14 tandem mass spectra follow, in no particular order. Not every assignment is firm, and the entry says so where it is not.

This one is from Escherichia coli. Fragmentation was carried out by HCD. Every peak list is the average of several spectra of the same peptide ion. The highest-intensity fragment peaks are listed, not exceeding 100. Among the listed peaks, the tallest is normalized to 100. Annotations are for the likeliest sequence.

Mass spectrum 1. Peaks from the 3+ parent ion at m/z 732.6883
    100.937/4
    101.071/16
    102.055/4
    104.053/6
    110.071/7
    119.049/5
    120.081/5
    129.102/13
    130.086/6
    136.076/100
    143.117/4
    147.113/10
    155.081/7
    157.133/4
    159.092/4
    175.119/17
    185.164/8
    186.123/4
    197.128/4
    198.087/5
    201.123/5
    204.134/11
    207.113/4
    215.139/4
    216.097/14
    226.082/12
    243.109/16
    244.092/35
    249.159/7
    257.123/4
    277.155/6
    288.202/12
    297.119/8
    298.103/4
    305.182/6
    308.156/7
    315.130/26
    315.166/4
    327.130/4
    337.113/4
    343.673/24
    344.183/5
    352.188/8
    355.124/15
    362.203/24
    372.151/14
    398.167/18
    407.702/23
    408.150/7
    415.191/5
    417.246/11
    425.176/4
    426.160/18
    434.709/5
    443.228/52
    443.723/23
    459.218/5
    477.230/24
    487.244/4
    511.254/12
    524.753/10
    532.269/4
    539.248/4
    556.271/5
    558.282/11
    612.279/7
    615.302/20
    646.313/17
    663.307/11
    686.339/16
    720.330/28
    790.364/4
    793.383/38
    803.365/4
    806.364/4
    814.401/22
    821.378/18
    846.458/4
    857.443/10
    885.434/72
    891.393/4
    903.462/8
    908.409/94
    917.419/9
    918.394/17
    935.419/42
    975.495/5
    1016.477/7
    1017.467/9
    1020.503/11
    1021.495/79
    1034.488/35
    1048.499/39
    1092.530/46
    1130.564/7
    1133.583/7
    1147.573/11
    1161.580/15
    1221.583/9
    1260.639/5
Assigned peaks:
136.076	imm. Y
885.434	b9
1048.499	b10
720.330	y7
343.673	b7++
362.203	y4
477.230	y5
407.702	b8++
814.401	b8
615.302	b6
821.378	y8
918.394	y9-H2O
686.339	b7
101.071	imm. Q
1161.580	b11
216.097	internal-GTG
129.102	y1-H2O
663.307	y6
204.134	y2
558.282	b5
1020.503	a10
524.753	b10++
857.443	a9
147.113	y1
1017.467	y10-H2O
308.156	b6++
1016.477	b20-H2O++
249.159	internal-YL-CO
1133.583	a11
305.182	y3
277.155	internal-YL
104.053	imm. M
130.086	y1-NH3
459.218	y5-H2O
434.709	b9-NH3++
198.087	internal-GTG-H2O
1260.639	b12
159.092	imm. W
186.123	y2-H2O
487.244	b4
803.365	y8-H2O
257.123	internal-GAQ
Top hit: RMQAAGAQAYLVN(deam)TGWN(deam)GTGK 0.99
Modifications: deamidation on N13 and deamidation on N17; Formula: C94H146N28O31S; Backbone bonds with an ion: 17 of 20

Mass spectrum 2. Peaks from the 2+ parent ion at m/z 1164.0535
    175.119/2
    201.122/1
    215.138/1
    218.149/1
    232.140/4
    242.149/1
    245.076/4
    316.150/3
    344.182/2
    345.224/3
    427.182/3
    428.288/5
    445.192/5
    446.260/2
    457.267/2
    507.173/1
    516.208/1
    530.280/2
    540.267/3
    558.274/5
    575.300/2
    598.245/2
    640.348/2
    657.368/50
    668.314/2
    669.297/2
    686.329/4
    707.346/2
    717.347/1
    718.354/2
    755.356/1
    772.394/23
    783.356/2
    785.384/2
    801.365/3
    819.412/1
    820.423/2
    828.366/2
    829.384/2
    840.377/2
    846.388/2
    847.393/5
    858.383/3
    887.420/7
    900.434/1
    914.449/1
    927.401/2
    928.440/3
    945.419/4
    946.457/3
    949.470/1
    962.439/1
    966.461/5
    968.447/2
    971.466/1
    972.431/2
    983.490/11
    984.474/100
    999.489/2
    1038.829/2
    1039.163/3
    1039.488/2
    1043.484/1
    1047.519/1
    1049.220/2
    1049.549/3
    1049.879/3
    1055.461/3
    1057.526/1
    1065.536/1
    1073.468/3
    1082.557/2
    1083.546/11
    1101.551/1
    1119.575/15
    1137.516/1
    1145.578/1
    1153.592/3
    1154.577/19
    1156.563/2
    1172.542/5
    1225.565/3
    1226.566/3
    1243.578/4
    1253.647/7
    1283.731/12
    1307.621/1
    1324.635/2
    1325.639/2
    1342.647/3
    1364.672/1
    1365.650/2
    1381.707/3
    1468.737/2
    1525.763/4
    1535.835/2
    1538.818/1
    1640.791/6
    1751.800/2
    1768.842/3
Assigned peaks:
984.474	y9
657.368	y6
772.394	y7
1154.577	y11
1083.546	y10
887.420	y8
1253.647	y12
445.192	b4
966.461	y9-H2O
558.274	b5
245.076	internal-DE
686.329	b6
232.140	y2
945.419	b9
427.182	b4-H2O
316.150	b3
540.267	b5-H2O
801.365	b7
345.224	y3
858.383	b8
927.401	b9-H2O
783.356	b7-H2O
175.119	y1
530.280	a5
840.377	b8-H2O
1364.672	y13-H2O
242.149	internal-LQ
1065.536	y10-H2O
201.122	b2
Top hit: SLDELQDGSQ(deam)VAVPN(deam)DPTNLGR 0.65; else SLDELQ(deam)DGSQVAVPN(deam)DPTNLGR 0.35
These differ only in where the modification sits.

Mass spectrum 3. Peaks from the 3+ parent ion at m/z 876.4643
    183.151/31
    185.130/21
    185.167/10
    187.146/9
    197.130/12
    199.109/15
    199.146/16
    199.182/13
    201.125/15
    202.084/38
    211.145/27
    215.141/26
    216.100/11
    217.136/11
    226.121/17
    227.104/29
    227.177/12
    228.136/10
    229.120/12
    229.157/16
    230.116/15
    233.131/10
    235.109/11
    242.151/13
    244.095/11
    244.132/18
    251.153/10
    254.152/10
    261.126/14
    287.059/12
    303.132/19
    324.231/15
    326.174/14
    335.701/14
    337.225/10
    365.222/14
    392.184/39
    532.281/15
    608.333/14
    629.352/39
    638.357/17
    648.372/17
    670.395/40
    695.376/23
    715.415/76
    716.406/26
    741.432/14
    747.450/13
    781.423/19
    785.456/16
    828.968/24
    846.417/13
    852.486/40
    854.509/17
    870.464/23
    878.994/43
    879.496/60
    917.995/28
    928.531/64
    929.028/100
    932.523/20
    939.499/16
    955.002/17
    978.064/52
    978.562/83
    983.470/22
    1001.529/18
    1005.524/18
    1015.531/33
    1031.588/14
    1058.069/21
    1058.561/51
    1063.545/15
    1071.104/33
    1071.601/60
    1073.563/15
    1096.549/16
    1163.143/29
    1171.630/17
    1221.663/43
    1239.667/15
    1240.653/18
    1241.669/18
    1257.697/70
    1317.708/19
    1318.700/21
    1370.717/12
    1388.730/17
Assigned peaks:
1257.697	y11
1058.561	y19++ iso1
1221.663	b12-H2O
629.352	y11++
202.084	b2
1163.143	y21++
870.464	precursor-H2O+++
1058.069	y19++
932.523	y8
303.132	b3
1241.669	y11-NH3 iso1
1001.529	y18++
1240.653	y11-NH3
1388.730	y12
648.372	y5
1239.667	b12
324.231	internal-PIL
1031.588	y9
261.126	y2-NH3
365.222	y6-H2O++
326.174	internal-PEV
747.450	y6
1370.717	b13
Top hit: SNTPILVDGKDVMPEVNAVLEKMK 0.90
Modifications: none; Formula: C114H195N29O37S2; Backbone bonds with an ion: 10 of 23

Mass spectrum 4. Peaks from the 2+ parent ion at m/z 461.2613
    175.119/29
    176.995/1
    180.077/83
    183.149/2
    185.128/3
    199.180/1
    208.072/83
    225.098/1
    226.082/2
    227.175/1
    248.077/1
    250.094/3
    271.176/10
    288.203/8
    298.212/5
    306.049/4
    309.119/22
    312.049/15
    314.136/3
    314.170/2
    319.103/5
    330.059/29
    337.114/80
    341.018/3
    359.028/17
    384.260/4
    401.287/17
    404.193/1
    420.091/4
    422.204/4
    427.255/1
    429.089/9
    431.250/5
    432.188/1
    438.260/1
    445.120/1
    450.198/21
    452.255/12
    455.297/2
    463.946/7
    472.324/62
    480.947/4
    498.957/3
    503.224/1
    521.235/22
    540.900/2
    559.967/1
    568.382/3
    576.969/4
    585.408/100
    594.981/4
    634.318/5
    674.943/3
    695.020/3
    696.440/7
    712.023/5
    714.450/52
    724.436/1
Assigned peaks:
472.324	y4
175.119	y1
521.235	b6
450.198	b5
401.287	y3
452.255	precursor-H2O++
271.176	y2-NH3
288.203	y2
634.318	b7
298.212	internal-ALI
422.204	a5
384.260	y3-NH3
455.297	y4-NH3
503.224	b6-H2O
432.188	b5-H2O
Top hit: SGFSAALIR 0.99
Modifications: none; Formula: C41H68N12O12; Backbone bonds with an ion: 4 of 8

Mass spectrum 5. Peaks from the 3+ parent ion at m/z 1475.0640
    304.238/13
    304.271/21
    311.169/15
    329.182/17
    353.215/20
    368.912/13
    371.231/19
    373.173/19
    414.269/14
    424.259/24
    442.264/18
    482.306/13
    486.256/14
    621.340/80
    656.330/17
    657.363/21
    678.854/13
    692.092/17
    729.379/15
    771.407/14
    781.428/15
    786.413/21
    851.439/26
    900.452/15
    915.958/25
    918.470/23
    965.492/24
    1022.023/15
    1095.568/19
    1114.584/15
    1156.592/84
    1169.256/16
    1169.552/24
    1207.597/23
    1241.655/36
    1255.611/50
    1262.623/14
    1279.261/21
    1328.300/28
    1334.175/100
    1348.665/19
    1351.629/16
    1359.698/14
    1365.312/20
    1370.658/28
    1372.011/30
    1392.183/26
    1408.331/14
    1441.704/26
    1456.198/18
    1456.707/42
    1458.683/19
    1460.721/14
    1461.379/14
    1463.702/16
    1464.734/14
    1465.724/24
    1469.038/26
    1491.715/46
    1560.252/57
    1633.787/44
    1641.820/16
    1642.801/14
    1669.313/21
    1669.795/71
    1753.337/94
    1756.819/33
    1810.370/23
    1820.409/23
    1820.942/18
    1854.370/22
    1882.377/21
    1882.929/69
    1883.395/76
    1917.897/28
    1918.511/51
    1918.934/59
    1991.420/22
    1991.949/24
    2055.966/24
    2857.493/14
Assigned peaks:
1334.175	y24++
1753.337	y32++
621.340	y11++
1669.795	y30++ iso1
1882.929	b20-H2O
1560.252	y28++
1491.715	y27++
1633.787	y29++
1456.707	y26++ iso1
1241.655	y11
1756.819	b18
1370.658	y39+++
1917.897	y36++
1441.704	b15
851.439	y15++
1469.038	precursor-H2O+++
915.958	y16++
424.259	b5-H2O
1991.949	y37++ iso1
965.492	y17++
1810.370	y33++
918.470	b10
1991.420	y37++
657.363	y6
1669.313	y30++
786.413	b9-H2O
1882.377	y35++
353.215	b4-H2O
1095.568	y19++
371.231	b4
1456.198	y26++
442.264	b5
329.182	y6++
1641.820	b17
900.452	b10-H2O
1022.023	y18++
729.379	y13++
414.269	a5
1642.801	b17 iso1
771.407	y7
678.854	y12++
Top hit: SLIGAFAGSNPAAFHAEDGSGYLFLVEMLTDLNSRNPQVASR 0.99
Modifications: none; Formula: C195H300N54O62S; Backbone bonds with an ion: 24 of 41

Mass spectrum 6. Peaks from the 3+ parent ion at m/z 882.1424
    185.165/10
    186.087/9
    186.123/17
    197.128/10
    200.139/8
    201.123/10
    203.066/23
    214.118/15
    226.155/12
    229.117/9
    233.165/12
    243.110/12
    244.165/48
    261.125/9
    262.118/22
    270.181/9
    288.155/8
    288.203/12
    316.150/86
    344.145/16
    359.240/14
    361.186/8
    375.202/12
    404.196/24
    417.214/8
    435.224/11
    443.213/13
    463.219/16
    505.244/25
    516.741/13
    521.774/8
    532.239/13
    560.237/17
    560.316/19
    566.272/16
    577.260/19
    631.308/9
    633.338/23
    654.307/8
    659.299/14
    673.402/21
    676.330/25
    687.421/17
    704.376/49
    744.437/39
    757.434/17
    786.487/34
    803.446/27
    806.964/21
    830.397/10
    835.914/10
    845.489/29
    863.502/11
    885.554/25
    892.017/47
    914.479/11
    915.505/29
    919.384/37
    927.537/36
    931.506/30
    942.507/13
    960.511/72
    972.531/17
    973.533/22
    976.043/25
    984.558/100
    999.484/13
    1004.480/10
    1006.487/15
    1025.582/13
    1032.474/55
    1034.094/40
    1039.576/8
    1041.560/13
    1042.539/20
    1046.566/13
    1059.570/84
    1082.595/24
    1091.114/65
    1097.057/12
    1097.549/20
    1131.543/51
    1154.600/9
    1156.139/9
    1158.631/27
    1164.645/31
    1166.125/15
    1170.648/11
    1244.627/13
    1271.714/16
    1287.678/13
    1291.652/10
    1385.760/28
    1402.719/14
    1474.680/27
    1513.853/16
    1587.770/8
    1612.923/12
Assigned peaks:
316.150	b3
1059.570	y9
704.376	y6
244.165	y2
892.017	y16++
927.537	y17++
931.506	y8
1385.760	y12
803.446	y7
1158.631	y10
976.043	y18-H2O++
676.330	b6
505.244	y4
1082.595	y20-H2O++
404.196	y3
633.338	y5
203.066	b2
262.118	internal-FN
806.964	y14++
1042.539	y9-NH3
577.260	b5
560.237	b5-NH3
186.123	internal-NV-CO
757.434	y13++
463.219	b4
1513.853	y13
1271.714	y11
214.118	internal-NV
659.299	b6-NH3
1025.582	y19-H2O++
1041.560	y9-H2O
226.155	y2-H2O
375.202	internal-LFN
1612.923	y14
863.502	y15++
435.224	a4
914.479	y8-NH3
201.123	internal-DL-CO
270.181	internal-GIV
229.117	internal-DL
1156.139	y21-H2O++
288.155	a3
361.186	internal-FNV
200.139	internal-AK
521.774	y9-NH3++
Top hit: SDLFNVN(deam)AGIVKNLVQQVAKTC(cam)PK 0.55; else SDLFN(deam)VNAGIVKNLVQQVAKTC(cam)PK 0.40
These differ only in where the modification sits.

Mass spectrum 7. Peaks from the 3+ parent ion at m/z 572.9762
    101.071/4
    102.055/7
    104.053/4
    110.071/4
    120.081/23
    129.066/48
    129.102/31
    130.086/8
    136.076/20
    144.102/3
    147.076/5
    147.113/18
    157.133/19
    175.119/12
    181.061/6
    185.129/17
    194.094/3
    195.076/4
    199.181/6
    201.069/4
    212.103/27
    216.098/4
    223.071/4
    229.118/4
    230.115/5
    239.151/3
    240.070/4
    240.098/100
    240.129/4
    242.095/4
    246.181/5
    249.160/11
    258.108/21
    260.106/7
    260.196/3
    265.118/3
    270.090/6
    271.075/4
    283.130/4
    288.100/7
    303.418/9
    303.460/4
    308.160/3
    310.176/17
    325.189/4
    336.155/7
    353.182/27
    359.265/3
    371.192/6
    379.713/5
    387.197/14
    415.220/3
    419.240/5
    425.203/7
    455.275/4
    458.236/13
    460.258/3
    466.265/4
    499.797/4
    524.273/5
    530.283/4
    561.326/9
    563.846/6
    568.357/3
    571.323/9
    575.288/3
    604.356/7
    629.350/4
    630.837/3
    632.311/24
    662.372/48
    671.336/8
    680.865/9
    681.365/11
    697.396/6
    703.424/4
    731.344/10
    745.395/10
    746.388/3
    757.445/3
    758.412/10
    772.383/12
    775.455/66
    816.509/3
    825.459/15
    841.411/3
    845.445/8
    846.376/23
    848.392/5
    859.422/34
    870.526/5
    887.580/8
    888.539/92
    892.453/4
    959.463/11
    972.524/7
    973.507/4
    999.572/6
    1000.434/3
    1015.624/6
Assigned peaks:
632.311	y6
120.081	imm. F
825.459	b7
772.383	y14-NH3++
175.119	y1
681.365	y12++
745.395	y7
102.055	imm. E
972.524	b8
697.396	b6
101.071	imm. Q
892.453	y8
455.275	b4
746.388	y7 iso1
568.357	b5
575.288	y5
Top hit: RQAVLEQFLGTNGQR 0.90
Modifications: none; Formula: C73H121N25O23; Backbone bonds with an ion: 9 of 14

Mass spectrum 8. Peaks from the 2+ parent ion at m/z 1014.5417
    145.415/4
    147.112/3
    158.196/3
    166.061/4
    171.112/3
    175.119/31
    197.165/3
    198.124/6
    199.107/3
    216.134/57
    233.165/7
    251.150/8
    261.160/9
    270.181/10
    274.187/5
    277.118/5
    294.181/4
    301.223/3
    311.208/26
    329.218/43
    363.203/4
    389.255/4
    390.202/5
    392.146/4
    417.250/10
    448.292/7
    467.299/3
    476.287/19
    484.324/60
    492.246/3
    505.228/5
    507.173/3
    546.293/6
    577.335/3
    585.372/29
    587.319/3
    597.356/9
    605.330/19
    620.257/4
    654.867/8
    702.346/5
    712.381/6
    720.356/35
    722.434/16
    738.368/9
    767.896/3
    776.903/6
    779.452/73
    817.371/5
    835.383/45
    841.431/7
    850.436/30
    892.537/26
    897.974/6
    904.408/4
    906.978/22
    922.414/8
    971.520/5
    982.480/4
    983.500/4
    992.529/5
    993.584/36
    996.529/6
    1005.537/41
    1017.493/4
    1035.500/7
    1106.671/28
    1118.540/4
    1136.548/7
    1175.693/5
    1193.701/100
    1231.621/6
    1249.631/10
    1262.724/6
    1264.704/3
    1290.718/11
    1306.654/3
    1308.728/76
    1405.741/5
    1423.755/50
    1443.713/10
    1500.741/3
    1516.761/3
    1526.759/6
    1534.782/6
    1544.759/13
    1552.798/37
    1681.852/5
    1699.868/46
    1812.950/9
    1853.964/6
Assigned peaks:
1193.701	y11
1308.728	y12
779.452	y7
484.324	y4
216.134	b2
1423.755	y13
1699.868	y15
835.383	b7
329.218	b3
1005.537	precursor-H2O++
1552.798	y14
993.584	y9
720.356	b6
175.119	y1
850.436	y15++
585.372	y5
1106.671	y10
892.537	y8
311.208	b3-H2O
906.978	y16++
476.287	b4
605.330	b5
722.434	y6
1544.759	b14
1290.718	y12-H2O
1249.631	b11
1443.713	b13
597.356	y11++
261.160	internal-IF
1812.950	y16
654.867	y12++
922.414	b8
841.431	y15-H2O++
233.165	internal-IF-CO
448.292	a4
1035.500	b9
1136.548	b10
1526.759	b14-H2O
198.124	b2-H2O
897.974	y16-H2O++
1534.782	y14-H2O
1853.964	b17
1231.621	b11-H2O
776.903	y14++
712.381	y13++
390.202	internal-IFE
505.228	internal-IFED
817.371	b7-H2O
277.118	internal-FE
1175.693	y11-H2O
274.187	y2
1405.741	y13-H2O
1681.852	y15-H2O
702.346	b6-H2O
1118.540	b10-H2O
389.255	internal-KIF
904.408	b8-H2O
392.146	internal-FED
1017.493	b9-H2O
577.335	a5
1306.654	b12
587.319	b5-H2O
467.299	y4-NH3
507.173	internal-FEDN(deam)
301.223	a3
171.112	internal-IG
767.896	y14-H2O++
199.107	b2-NH3
1516.761	a14
Top hit: SKIFEDN(deam)SLTIGHTPLVR 0.99
Modifications: deamidation on N7; Formula: C90H146N24O29; Backbone bonds with an ion: 15 of 17

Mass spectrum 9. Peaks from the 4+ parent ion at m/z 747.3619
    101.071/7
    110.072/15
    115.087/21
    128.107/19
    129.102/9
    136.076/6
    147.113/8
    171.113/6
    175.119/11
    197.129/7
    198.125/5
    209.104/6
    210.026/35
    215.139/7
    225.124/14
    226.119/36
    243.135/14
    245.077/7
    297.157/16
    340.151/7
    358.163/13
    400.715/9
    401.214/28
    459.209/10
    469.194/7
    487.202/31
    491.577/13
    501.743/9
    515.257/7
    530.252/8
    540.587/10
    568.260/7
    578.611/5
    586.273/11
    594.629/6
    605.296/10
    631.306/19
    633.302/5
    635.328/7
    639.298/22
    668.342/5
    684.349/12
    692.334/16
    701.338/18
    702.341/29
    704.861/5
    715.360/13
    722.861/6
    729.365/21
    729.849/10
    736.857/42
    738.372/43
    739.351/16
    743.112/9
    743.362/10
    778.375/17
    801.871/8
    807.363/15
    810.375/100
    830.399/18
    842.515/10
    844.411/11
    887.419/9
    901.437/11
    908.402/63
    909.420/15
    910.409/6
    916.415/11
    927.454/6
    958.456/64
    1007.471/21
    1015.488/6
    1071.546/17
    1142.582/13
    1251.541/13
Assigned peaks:
810.375	b15++
958.456	y9
736.857	b14++
226.119	internal-PQ
702.341	y6
401.214	y3
639.298	b18+++
631.306	y5
830.399	y7
701.338	b13++
1071.546	y10
692.334	b13-H2O++
297.157	internal-PQA
110.072	imm. H
1142.582	y11
491.577	b14+++
684.349	y13++
175.119	y1
901.437	y8
540.587	b15+++
743.362	precursor-NH3++++ iso1
743.112	precursor-NH3++++
530.252	y4
101.071	imm. Q
171.113	internal-LG
198.125	internal-PQ-CO
Top hit: RLLGSFNHGSM(ox)ANAM(ox)PQALGAQATEPER 0.90
Modifications: oxidation on M11 and oxidation on M15; Formula: C124H200N40O42S2; Backbone bonds with an ion: 13 of 27

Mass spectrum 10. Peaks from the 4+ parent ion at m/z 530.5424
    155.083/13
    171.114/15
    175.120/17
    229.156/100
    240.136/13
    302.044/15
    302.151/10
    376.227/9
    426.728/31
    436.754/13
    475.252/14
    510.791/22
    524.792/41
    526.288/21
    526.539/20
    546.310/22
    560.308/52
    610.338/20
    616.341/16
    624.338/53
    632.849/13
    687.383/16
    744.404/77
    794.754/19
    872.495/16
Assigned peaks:
744.404	y7
624.338	b12++
560.308	b11++
524.792	b10++
426.728	b8++
526.288	precursor-NH3++++
526.539	precursor-NH3++++ iso1
175.120	y1
687.383	y6
872.495	y8
616.341	y5
171.114	internal-VA
475.252	b9++
155.083	internal-PG
436.754	y8++
Top hit: RGRPGQAEPVAQKGAQALER 0.90
Modifications: none; Formula: C88H151N33O28; Backbone bonds with an ion: 9 of 19

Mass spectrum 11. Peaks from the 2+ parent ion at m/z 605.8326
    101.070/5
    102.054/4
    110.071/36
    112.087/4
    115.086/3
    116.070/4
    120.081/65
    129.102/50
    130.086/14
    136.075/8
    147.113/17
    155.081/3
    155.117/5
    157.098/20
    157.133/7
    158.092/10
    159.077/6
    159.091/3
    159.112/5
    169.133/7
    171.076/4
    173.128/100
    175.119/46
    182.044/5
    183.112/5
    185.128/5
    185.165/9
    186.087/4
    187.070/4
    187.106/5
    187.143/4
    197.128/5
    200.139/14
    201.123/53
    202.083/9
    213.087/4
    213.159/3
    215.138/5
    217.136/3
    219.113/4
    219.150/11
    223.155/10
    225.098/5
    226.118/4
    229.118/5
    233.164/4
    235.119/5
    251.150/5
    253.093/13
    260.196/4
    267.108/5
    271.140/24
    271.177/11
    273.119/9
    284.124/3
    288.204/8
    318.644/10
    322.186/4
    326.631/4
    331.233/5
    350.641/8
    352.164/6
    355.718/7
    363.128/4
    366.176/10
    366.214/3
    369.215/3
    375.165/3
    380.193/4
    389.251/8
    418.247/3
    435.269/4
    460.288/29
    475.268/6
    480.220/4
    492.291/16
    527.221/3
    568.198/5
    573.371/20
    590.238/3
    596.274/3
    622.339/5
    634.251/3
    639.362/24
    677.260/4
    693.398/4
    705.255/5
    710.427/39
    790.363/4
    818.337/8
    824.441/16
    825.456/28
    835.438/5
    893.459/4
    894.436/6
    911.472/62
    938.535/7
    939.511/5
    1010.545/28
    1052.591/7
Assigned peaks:
173.128	a2
120.081	imm. F
911.472	y8
201.123	b2
175.119	y1
1010.545	y9
639.362	y5
492.291	y4
824.441	y7
271.177	y2-NH3
158.092	y1-NH3
185.165	internal-LV-CO
273.119	internal-SNA
202.083	internal-SN
288.204	y2
352.164	internal-FGF
475.268	y4-NH3
187.106	internal-VS
159.112	internal-VS-CO
622.339	y5-NH3
183.112	b2-H2O
435.269	y3
186.087	internal-NA
112.087	imm. R-NH3
219.113	internal-AF
893.459	y8-H2O
418.247	y3-NH3
213.159	internal-LV
369.215	b4-H2O
Top hit: SLVSNAFGFLR 0.99
Modifications: none; Formula: C56H87N15O15; Backbone bonds with an ion: 8 of 10

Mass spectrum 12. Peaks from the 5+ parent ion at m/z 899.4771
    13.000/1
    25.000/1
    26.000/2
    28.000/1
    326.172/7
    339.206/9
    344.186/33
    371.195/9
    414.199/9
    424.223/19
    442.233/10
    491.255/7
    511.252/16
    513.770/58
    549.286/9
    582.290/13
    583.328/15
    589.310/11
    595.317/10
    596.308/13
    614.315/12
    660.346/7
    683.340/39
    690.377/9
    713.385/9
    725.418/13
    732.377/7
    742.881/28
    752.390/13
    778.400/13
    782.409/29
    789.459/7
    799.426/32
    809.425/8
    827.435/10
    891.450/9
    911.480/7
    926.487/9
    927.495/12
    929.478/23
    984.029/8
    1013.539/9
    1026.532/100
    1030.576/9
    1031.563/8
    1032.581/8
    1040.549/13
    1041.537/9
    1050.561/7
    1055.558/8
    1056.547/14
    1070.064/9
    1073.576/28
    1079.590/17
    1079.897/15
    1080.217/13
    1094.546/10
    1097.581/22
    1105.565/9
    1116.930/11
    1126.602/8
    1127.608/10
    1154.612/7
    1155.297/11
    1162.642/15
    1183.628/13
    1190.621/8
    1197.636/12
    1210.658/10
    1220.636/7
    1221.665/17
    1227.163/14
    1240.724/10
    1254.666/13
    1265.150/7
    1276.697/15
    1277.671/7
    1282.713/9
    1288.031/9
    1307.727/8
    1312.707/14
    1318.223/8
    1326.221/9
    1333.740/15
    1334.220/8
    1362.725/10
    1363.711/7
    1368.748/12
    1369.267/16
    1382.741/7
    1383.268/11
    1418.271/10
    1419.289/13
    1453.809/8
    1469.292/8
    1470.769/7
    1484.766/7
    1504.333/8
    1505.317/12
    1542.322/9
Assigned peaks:
1026.532	y9
513.770	y9++
683.340	y6
782.409	y7
929.478	y8
1097.581	y10
424.223	y3
1079.590	y30+++
511.252	y4
1162.642	b24-H2O++
582.290	y5
927.495	y25+++
1197.636	y33+++
614.315	b7-H2O
442.233	b5-H2O
1127.608	b12-NH3
1210.658	y11
713.385	b8-H2O
1288.031	y36+++
549.286	y10++
1013.539	b11-H2O
371.195	b4-H2O
1031.563	b11
1126.602	b12-H2O
1032.581	b11 iso1
1055.558	b21-NH3++
911.480	y8-H2O
1470.769	b29++
Top hit: SISTATAVTAQIIAQVASHIYGGTTIN(deam)RIDEVLAPFVTASYNK 0.65; else SISTATAVTAQIIAQ(deam)VASHIYGGTTINRIDEVLAPFVTASYNK 0.20; else something else 0.15
These differ only in where the modification sits.

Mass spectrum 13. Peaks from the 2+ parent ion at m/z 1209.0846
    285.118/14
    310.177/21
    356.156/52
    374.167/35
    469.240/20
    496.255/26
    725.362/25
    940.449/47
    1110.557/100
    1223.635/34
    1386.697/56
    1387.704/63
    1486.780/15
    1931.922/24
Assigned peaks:
1110.557	y11
1387.704	y13 iso1
1386.697	y13
356.156	b5-H2O
940.449	y9
374.167	b5
1223.635	y12
496.255	y3
725.362	y6
310.177	y2
469.240	b6-H2O
285.118	b4-H2O
Top hit: SGTGAIDNDTVYIGLGSAGTAWYK 0.90
Modifications: none; Formula: C107H161N27O37; Backbone bonds with an ion: 8 of 23

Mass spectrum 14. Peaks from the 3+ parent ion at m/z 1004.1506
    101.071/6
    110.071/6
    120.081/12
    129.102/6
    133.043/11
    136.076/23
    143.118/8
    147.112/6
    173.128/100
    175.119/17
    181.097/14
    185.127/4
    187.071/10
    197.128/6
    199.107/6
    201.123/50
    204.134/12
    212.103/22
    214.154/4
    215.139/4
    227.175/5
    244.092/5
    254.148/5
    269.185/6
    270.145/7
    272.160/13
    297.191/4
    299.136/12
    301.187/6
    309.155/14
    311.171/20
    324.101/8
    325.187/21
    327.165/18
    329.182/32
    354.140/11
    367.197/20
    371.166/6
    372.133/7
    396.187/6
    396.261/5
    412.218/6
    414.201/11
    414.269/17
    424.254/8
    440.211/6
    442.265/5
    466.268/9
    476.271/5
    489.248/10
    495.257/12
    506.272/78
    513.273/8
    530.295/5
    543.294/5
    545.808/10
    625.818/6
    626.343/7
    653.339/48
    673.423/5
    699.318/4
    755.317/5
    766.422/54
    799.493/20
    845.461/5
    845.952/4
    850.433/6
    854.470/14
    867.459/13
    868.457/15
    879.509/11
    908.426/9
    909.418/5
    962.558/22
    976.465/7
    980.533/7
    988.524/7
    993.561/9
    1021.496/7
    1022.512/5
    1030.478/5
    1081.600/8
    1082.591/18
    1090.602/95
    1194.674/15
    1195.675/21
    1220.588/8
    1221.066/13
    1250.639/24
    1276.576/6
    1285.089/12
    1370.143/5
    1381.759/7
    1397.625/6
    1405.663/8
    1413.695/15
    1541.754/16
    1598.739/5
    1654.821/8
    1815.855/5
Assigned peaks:
173.128	a2
1090.602	y9
506.272	y4
766.422	y6
201.123	b2
653.339	y5
329.182	b4
1250.639	y10
136.076	imm. Y
212.103	internal-PN
325.187	internal-PNI
311.171	b4-H2O
175.119	y1
414.269	a5
1541.754	y13
1413.695	y11
272.160	b3
120.081	imm. F
1285.089	y22++
133.043	imm. C(cam)
879.509	y7
187.071	internal-EG
489.248	y4-NH3
545.808	y9++
993.561	y8
424.254	b5-H2O
1405.663	y25++
1654.821	y14
324.101	internal-YC(cam)
976.465	y16++
372.133	internal-C(cam)PN
101.071	imm. Q
110.071	imm. H
301.187	a4
625.818	y10++
1276.576	y22-NH3++
442.265	b5
1370.143	y24++
227.175	internal-IL
254.148	b3-H2O
185.127	internal-IA
Top hit: SIAGIEGTQMAHC(cam)LGAYC(cam)PNILFPYAR 0.99
Modifications: carbamidomethylation on C13 and carbamidomethylation on C18; Formula: C133H204N36O38S3; Backbone bonds with an ion: 16 of 26